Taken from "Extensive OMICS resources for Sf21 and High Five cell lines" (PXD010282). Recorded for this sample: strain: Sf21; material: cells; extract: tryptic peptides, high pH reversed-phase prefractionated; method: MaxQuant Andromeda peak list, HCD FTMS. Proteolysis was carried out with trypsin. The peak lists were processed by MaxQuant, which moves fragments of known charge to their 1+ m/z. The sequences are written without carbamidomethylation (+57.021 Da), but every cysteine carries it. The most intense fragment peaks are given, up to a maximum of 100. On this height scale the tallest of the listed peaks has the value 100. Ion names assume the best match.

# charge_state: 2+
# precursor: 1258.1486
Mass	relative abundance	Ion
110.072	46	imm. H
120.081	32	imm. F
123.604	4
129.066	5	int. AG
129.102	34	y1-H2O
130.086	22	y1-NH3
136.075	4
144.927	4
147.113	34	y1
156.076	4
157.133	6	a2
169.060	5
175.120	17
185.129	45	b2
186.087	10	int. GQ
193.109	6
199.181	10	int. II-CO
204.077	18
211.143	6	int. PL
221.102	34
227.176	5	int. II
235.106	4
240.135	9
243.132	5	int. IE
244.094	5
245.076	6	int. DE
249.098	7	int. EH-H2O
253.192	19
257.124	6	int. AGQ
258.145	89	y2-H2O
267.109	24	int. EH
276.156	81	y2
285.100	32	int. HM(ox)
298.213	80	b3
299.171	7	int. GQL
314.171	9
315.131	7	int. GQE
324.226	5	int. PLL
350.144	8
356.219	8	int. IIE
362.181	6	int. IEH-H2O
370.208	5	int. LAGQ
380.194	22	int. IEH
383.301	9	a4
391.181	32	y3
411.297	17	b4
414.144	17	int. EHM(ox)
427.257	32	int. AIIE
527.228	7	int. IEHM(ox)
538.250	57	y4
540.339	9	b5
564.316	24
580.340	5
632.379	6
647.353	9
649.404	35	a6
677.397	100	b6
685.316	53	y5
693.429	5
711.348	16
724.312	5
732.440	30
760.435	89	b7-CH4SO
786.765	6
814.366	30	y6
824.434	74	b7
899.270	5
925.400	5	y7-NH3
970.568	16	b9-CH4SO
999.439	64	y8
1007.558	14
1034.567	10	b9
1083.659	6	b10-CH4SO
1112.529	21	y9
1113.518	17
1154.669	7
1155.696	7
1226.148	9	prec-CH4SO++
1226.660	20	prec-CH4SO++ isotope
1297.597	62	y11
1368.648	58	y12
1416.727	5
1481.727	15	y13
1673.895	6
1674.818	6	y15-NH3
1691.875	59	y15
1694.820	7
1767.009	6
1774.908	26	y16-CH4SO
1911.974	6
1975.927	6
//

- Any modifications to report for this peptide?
  Yes. On the peptide: oxidation on M7.

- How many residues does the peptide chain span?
  22 amino acid residues.

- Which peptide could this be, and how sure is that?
  LAIIEHM(ox)PLLAGQLGQEFFDEK - 0.99

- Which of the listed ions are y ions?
  y1, y2, y3, y4, y5, y6, y8, y9, y11, y12, y13 and y15.

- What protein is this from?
  Protein phosphatase PP2A regulatory subunit A (LOC118270367, A0A9R0D6C8, Spodoptera frugiperda), residues 423 to 444; it is shared, with other genes numbering 2.

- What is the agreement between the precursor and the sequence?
  That is an error of -0.1 ppm, since the calculated m/z is 1258.1487.

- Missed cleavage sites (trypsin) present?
  It has none.